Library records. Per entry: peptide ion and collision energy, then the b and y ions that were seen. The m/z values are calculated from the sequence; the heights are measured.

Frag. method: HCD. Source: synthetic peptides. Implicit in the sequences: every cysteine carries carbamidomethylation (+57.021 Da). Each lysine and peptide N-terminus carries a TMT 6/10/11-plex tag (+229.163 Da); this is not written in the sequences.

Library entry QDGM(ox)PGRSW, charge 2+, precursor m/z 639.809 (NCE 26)
<pre>
205.097 : 5 y1
292.129 : 11 y2
358.229 : 12 b1
473.256 : 100 b2
494.248 : 25 b7++
537.764 : 12 b8++
602.305 : 17 y5
677.313 : 33 b4
806.361 : 74 y7
831.387 : 3 b6
921.388 : 10 y8
</pre>

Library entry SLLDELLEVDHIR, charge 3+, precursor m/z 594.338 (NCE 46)
<pre>
175.119 : 26 y1
213.135 : 3 y3++
270.648 : 1 y4++
288.203 : 9 y2
317.202 : 23 b1
320.182 : 1 y5++
425.262 : 50 y3
430.286 : 39 b2
540.289 : 11 y4
543.370 : 22 b3
639.357 : 14 y5
658.397 : 100 b4
768.400 : 17 y6
787.440 : 54 b5
881.484 : 9 y7
900.524 : 8 b6
994.568 : 1 y8
</pre>

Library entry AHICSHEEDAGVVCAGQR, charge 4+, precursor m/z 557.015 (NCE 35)
<pre>
175.119 : 14 y1
296.137 : 8 y5++
301.207 : 4 b1
303.178 : 2 y2
345.671 : 4 y6++
355.510 : 1 b7+++
360.199 : 22 y3
398.524 : 2 b8+++
431.236 : 38 y4
436.866 : 11 b9+++
438.266 : 8 b2
459.235 : 5 y9++
460.545 : 4 b10+++
468.240 : 11 b6++
479.552 : 5 b11+++
532.761 : 20 b7++
551.350 : 6 b3
591.267 : 70 y5
597.282 : 18 b8++
645.791 : 7 y12++
654.796 : 47 b9++
690.335 : 55 y6
711.381 : 7 b4
718.825 : 100 b11++
768.359 : 12 b12++
789.404 : 1 y7
798.413 : 7 b5
817.893 : 2 b13++
846.425 : 3 y8
917.462 : 1 y9
935.472 : 5 b6
</pre>

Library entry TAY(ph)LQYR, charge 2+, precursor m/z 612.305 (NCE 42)
<pre>
175.119 : 100 y1
331.218 : 29 b1
338.182 : 36 y2
402.255 : 60 b2
466.241 : 11 y3
579.325 : 12 y4
645.285 : 65 b3
758.369 : 21 b4
822.355 : 5 y5
886.427 : 14 b5
893.392 : 10 y6
</pre>

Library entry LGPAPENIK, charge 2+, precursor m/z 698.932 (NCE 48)
<pre>
343.254 : 100 b1
376.276 : 84 y1
400.276 : 82 b2
489.360 : 21 y2
497.328 : 13 b3
568.366 : 28 b4
603.403 : 19 y3
732.445 : 7 y4
794.461 : 5 b6
829.498 : 21 y5
900.535 : 3 y6
908.504 : 7 b7
997.588 : 1 y7
1054.609 : 3 y8
</pre>